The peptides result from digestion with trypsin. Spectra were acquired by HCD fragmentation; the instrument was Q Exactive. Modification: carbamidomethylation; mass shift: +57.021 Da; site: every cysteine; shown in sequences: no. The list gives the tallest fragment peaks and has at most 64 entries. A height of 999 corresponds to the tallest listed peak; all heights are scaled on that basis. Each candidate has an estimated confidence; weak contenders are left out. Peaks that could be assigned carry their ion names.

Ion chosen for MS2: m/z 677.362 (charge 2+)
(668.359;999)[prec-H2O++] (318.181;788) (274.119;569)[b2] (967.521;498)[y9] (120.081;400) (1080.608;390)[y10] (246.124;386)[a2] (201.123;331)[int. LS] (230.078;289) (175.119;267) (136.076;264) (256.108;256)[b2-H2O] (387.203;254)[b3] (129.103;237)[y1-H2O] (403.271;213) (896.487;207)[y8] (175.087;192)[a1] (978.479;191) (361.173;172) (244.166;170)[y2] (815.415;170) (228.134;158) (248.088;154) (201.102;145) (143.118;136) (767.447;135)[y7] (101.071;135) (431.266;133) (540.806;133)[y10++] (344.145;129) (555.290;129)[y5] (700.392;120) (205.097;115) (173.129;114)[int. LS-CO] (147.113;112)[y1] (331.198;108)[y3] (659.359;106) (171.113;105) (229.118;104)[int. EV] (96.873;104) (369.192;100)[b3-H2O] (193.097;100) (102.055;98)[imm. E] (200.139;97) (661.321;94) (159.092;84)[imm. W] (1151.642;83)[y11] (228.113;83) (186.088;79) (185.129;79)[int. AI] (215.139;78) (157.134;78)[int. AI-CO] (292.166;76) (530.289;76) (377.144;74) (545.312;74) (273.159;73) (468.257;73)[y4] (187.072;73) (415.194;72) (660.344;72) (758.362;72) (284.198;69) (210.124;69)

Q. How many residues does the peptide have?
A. 12 residues long.

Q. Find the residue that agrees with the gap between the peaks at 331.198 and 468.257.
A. The two peaks differ by 137.059; this matches histidine (H), residue mass 137.059.

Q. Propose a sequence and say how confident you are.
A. W[Oxidation]AIAEVLSHSPK [high]

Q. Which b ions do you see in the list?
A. b2 and b3.

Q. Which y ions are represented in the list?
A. y1, y2, y3, y4, y5, y7, y8, y9, y10 and y11.

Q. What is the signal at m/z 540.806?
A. m/z: 540.806 | Ion: y10++ | Description: the last 10 residues (IAEVLSHSPK), charge 2+